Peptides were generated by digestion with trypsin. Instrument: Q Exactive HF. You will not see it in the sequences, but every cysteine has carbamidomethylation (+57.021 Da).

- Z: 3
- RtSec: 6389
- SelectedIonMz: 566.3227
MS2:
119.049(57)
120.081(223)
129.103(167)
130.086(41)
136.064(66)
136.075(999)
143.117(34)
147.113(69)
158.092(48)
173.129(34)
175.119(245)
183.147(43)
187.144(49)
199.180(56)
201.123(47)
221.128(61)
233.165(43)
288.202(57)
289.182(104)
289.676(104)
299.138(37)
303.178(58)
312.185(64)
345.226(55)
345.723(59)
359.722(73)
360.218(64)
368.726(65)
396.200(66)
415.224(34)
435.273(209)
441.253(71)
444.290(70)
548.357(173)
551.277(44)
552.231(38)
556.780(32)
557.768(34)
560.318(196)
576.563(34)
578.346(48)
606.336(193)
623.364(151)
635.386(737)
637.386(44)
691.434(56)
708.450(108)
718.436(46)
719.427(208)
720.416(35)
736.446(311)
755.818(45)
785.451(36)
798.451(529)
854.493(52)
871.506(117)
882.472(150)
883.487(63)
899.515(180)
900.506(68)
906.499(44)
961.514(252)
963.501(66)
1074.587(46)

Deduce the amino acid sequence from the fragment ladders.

The precursor appears at m/z 566.3227 with charge 3+; its neutral mass is 1695.946 Da.

From the C-terminus, the y series, with water plus one proton (19.018) as its origin:
y1 175.119: +156.101 = R
y2 288.202: +113.083 = L/I
y3 435.273: +147.071 = F
y4 548.357: +113.084 = L/I
y5 635.386: +87.029 = S
y6 798.451: +163.065 = Y
y7 961.514: +163.063 = Y
y8 1074.587: +113.073 = L/I
Spacing between the final y ion and MH+: 622.37 = an unresolved gap

Reading the b ions from the N-terminus, with a proton (1.007) as the start:
b? 623.364: +622.357 = an unresolved gap
b? 736.446: +113.082 = L/I
b? 899.515: +163.069 = Y

What the steps support is <gap 622.357>LYYSLFLR; they leave the rest open. L = Leu or Ile.

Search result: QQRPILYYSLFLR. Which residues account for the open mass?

The gap of 622.357 is QQRPI, calculated 622.355.
The whole peptide comes to 1695.946 Da, against 1695.946 measured.

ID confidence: 99%
Explained peaks: 175.119 y1, 288.202 y2, 435.273 y3, 548.357 y4, 635.386 y5, 798.451 y6, 961.514 y7, 1074.587 y8, 623.364 b5, 312.185 b5(2+), 736.446 b6, 368.726 b6(2+), 899.515 b7, 158.092 y1-NH3, 396.200 b3-NH3, 606.336 b5-NH3, 303.178 b5-H2O(2+), 718.436 b6-H2O, 719.427 b6-NH3, 359.722 b6-H2O(2+), 360.218 b6-NH3(2+), 882.472 b7-NH3, 441.253 b7-H2O(2+), 708.450 a6, 560.318 parent-H2O(3+), 173.129 int(SL-CO), 201.123 int(SL), 120.081 immonium F, 136.075 immonium Y